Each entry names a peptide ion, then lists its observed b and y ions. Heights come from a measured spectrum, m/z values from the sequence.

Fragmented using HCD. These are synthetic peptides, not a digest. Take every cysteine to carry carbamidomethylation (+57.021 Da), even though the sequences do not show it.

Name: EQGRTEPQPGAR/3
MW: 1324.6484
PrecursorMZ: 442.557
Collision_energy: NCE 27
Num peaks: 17
175.119 28 y1
200.619 148 y4²⁺
246.156 3 y2
258.108 17 b2
303.178 58 y3
313.174 101 y6²⁺
351.164 10 b6²⁺
399.691 23 b7²⁺
400.230 999 y4
463.720 20 b8²⁺
528.289 26 y5
534.781 190 y10²⁺
572.279 9 b5
598.810 31 y11²⁺
625.342 95 y6
701.321 80 b6
926.433 26 b8

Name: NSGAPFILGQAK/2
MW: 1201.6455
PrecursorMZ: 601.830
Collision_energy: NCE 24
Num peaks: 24
147.113 13 y1
202.082 232 b2
218.150 12 y2
259.104 331 b3
330.141 344 b4
346.208 5 y3
403.230 72 y4
427.194 5 b5
437.263 258 y8²⁺
472.782 21 y9²⁺
501.293 7 y10²⁺
516.314 67 y5
544.809 15 y11²⁺
574.262 5 b6
629.398 43 y6
687.346 12 b7
776.466 30 y7
800.430 9 b8
873.519 999 y8
944.556 58 y9
985.510 4 b10
1001.578 192 y10
1056.547 3 b11
1088.610 13 y11

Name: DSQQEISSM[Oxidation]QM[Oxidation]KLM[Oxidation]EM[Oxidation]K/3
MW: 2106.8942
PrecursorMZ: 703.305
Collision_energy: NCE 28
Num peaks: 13
147.113 300 y1
203.066 210 b2
294.148 79 y2
331.125 105 b3
459.183 136 b4
588.226 169 b5
660.787 134 y10²⁺
683.310 73 y5
704.303 999 y11²⁺
760.845 734 y12²⁺
825.366 722 y13²⁺
889.396 582 y14²⁺
953.425 111 y15²⁺

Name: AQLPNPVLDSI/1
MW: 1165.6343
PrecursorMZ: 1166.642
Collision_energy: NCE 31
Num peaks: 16
200.103 285 b2
219.134 67 y2
313.187 206 b3
334.161 17 y3
410.240 38 b4
447.245 79 y4
524.283 88 b5
621.336 58 b6
643.366 999 y6
720.404 246 b7
757.409 45 y7
833.488 111 b8
854.462 608 y8
948.515 38 b9
967.546 165 y9
1035.547 30 b10

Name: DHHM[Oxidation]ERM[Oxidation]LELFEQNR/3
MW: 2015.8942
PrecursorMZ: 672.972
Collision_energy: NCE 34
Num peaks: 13
175.119 441 y1
253.093 999 b2
289.162 39 y2
347.169 17 y5²⁺
390.152 106 b3
417.220 145 y3
693.331 195 y5
740.864 30 y11²⁺
806.416 176 y6
814.382 29 y12²⁺
882.911 37 y13²⁺
935.458 58 y7
1048.542 31 y8

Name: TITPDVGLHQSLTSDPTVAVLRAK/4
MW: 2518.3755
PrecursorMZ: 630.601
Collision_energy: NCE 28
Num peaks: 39
147.113 45 y1
215.139 999 b2
218.150 19 y2
316.187 330 b3
329.224 48 y6²⁺
374.251 51 y3
378.758 83 y7²⁺
429.282 14 y8²⁺
477.808 918 y9²⁺
487.335 202 y4
535.322 72 y10²⁺
574.988 34 y16³⁺
575.299 64 b11²⁺
578.838 44 y11²⁺
586.404 327 y5
627.335 14 b6
629.362 88 y12²⁺
631.690 40 y18³⁺
657.441 777 y6
664.713 120 y19³⁺
682.364 15 b13²⁺
685.904 47 y13²⁺
703.055 97 y20³⁺
729.420 204 y14²⁺
735.406 890 y21³⁺
756.509 294 y7
769.089 980 y22³⁺
783.394 17 b15²⁺
793.449 67 y15²⁺
857.557 120 y8
861.979 95 y16²⁺
947.031 102 y18²⁺
954.609 360 y9
996.565 36 y19²⁺
1054.079 49 y20²⁺
1069.636 59 y10
1156.668 64 y11
1257.716 35 y12
1457.832 17 y14

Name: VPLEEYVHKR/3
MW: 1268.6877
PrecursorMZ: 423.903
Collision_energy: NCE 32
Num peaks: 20
175.119 451 y1
197.128 120 b2
220.640 280 y3²⁺
270.174 79 y4²⁺
303.214 372 y2
310.213 6 b3
351.706 226 y5²⁺
416.227 244 y6²⁺
439.255 9 b4
440.273 851 y3
480.749 673 y7²⁺
537.291 999 y8²⁺
539.341 394 y4
568.298 18 b5
585.817 319 y9²⁺
702.405 447 y5
731.361 32 b6
831.447 488 y6
960.490 476 y7
1073.574 147 y8

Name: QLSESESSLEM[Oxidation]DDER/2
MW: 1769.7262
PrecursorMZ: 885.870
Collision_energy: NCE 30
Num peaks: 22
175.119 267 y1
242.150 490 b2
304.162 999 y2
329.182 193 b3
419.188 332 y3
458.225 83 b4
534.215 215 y4
545.257 41 b5
549.224 15 y9²⁺
657.262 88 y11²⁺
674.299 35 b6
681.251 359 y5
761.331 14 b7
810.293 552 y6
923.378 346 y7
1010.410 481 y8
1097.442 825 y9
1226.484 320 y10
1313.516 556 y11
1442.559 171 y12
1529.591 615 y13
1642.675 27 y14

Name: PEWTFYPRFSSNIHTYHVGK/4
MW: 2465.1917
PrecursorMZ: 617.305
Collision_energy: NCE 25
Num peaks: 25
147.113 84 y1
147.425 22 y4³⁺
204.134 52 y2
227.103 365 b2
303.203 49 y3
413.182 28 b3
421.219 39 y7²⁺
588.283 105 b14³⁺
602.641 59 y15³⁺
603.325 98 y5
612.795 999 b9²⁺
621.965 28 b15³⁺
651.664 93 y16³⁺
685.346 185 y17³⁺
704.373 136 y6
722.006 60 b17³⁺
747.373 880 y18³⁺
756.849 97 b12²⁺
774.036 46 b19³⁺
790.387 233 y19³⁺
813.391 66 b13²⁺
821.926 40 y14²⁺
841.432 65 y7
976.992 56 y16²⁺
1027.516 57 y17²⁺

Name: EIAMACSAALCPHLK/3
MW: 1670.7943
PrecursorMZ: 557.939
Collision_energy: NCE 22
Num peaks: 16
147.113 28 y1
243.134 93 b2
314.171 19 b3
419.734 29 y7²⁺
494.309 111 y4
498.768 65 y9²⁺
578.784 262 y10²⁺
614.302 999 y11²⁺
654.339 110 y5
679.823 342 y12²⁺
715.341 666 y13²⁺
767.423 74 y6
771.883 17 y14²⁺
838.460 67 y7
909.497 22 y8
996.530 47 y9

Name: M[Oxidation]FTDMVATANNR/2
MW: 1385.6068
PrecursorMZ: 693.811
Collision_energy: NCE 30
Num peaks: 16
175.119 54 y1
289.162 23 y2
295.111 410 b2
396.159 128 b3
403.205 84 y3
474.242 163 y4
511.186 226 b4
575.290 323 y5
642.226 83 b5
646.327 999 y6
741.295 48 b6
745.395 539 y7
876.436 322 y8
991.463 497 y9
1092.510 607 y10
1239.579 90 y11

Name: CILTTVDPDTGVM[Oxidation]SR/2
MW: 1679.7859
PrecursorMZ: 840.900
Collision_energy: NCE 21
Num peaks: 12
274.122 392 b2
387.206 300 b3
488.254 301 b4
688.370 134 b6
704.343 171 y13²⁺
803.397 455 b7
878.404 748 y8
993.431 999 y9
1092.499 337 y10
1193.547 392 y11
1294.594 528 y12
1407.678 281 y13

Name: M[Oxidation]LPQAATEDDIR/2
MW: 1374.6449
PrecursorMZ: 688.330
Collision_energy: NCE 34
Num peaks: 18
175.119 155 y1
261.127 104 b2
288.203 999 y2
358.180 31 b3
403.230 150 y3
486.238 11 b4
509.744 5 y9²⁺
518.257 78 y4
557.275 15 b5
558.270 205 y10²⁺
628.312 4 b6
647.299 81 y5
748.347 200 y6
819.384 311 y7
890.421 607 y8
1018.480 162 y9
1115.533 833 y10
1228.617 17 y11

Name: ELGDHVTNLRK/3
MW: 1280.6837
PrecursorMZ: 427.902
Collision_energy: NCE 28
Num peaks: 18
147.113 30 y1
208.653 21 y3²⁺
243.134 24 b2
265.674 24 y4²⁺
303.214 45 y2
316.198 75 y5²⁺
365.732 63 y6²⁺
416.298 82 y3
434.262 343 y7²⁺
491.775 72 y8²⁺
520.286 999 y9²⁺
530.341 110 y4
552.241 6 b5
568.296 52 b10²⁺
576.828 74 y10²⁺
631.389 144 y5
730.457 60 y6
867.516 2 y7